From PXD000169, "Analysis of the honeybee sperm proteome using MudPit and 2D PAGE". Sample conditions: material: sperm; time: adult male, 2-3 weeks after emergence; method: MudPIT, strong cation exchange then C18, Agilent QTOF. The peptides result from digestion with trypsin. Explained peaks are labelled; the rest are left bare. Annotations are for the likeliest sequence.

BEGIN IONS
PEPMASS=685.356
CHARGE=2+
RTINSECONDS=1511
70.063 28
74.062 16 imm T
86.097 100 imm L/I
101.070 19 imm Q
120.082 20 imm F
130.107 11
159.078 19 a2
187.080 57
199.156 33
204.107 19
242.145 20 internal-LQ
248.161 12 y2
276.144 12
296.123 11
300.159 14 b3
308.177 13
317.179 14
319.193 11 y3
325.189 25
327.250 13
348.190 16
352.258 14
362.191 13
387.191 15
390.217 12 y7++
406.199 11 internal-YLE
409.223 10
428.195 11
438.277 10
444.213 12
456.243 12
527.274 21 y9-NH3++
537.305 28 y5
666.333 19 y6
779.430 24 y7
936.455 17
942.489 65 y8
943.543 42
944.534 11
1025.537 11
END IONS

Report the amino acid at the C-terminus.
K = lysine.

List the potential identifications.
DALQYLEFAATK 99%

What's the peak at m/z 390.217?
At m/z 390.217 the ion is y7++, which denotes the last 7 residues (LEFAATK), charge 2+.

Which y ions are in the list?
y2, y3, y5, y6, y7 and y8.